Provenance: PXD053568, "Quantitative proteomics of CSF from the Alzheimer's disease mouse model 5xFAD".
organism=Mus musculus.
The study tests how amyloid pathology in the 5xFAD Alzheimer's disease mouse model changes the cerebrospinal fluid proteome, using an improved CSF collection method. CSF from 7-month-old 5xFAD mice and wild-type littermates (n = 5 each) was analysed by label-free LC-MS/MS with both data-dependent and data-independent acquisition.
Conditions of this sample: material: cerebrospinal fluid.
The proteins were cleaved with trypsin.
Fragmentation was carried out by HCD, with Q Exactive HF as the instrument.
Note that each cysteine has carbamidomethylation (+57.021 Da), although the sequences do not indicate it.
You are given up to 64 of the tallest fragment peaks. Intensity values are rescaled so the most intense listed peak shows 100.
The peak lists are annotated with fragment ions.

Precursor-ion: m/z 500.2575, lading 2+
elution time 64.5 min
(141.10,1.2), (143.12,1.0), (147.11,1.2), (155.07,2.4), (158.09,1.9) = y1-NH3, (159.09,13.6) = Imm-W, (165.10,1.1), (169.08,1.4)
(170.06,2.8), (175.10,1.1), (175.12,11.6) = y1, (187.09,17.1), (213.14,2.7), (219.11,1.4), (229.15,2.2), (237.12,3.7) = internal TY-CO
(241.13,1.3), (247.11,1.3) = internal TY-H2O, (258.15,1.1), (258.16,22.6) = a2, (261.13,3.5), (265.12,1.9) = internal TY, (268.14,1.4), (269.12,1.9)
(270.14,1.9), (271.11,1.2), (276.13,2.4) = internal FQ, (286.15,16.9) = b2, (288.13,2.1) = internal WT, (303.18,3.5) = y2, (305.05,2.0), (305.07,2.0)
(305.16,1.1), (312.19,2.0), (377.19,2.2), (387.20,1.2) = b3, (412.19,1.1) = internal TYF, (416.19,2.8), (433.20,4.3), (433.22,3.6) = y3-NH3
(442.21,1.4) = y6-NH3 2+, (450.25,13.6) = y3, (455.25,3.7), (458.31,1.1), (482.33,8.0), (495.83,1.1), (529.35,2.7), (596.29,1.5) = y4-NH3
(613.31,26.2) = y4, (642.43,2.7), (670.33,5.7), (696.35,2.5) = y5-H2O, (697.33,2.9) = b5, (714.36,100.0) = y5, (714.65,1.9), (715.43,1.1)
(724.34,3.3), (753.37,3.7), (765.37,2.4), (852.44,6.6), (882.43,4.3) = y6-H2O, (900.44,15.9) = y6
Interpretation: VWTYFQR (99%)
Mass error: +3.0 ppm | Matched intensity: 70% | Backbone bonds with an ion: 6 of 6 | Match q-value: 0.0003 | Precursor neutral mass: 998.500 Da | Order not shown by the fragments: none